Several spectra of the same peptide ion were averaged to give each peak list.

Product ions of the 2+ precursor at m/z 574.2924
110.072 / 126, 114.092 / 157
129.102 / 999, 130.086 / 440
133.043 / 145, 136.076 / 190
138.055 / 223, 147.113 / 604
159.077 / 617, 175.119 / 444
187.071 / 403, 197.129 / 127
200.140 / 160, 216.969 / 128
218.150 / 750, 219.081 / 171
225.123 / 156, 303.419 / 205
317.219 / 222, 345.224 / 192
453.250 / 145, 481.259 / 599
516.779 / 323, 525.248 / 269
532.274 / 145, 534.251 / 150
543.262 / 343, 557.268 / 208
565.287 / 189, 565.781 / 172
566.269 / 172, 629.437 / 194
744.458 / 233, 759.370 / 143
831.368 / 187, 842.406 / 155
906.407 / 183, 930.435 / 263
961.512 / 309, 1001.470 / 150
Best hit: DAGC[+57.0215]DAKIVAK
Certainty: 99%
Next best: nothing close
Calculated mass: 1146.5703 Da | Bond coverage: 7 of 10 | Taxon: Escherichia coli | Stretches of unproven order: G3-C4, A6-I8
Identified fragments:
110.072 / 126 none, 114.092 / 157 none
129.102 / 999 y1-H2O, 130.086 / 440 y1-NH3
133.043 / 145 imm. C(cam), 136.076 / 190 none
138.055 / 223 none, 147.113 / 604 y1
159.077 / 617 a2, 175.119 / 444 none
187.071 / 403 b2, 197.129 / 127 none
200.140 / 160 y2-H2O, 216.969 / 128 none
218.150 / 750 y2, 219.081 / 171 none
225.123 / 156 none, 303.419 / 205 none
317.219 / 222 y3, 345.224 / 192 none
453.250 / 145 none, 481.259 / 599 y9^2
516.779 / 323 y10^2, 525.248 / 269 none
532.274 / 145 none, 534.251 / 150 none
543.262 / 343 none, 557.268 / 208 none
565.287 / 189 prec-H2O^2, 565.781 / 172 prec-NH3^2
566.269 / 172 none, 629.437 / 194 y6
744.458 / 233 y7, 759.370 / 143 none
831.368 / 187 b8, 842.406 / 155 none
906.407 / 183 none, 930.435 / 263 b9
961.512 / 309 y9, 1001.470 / 150 b10

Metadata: The analysed material came from Escherichia coli. The spectra were recorded with HCD fragmentation.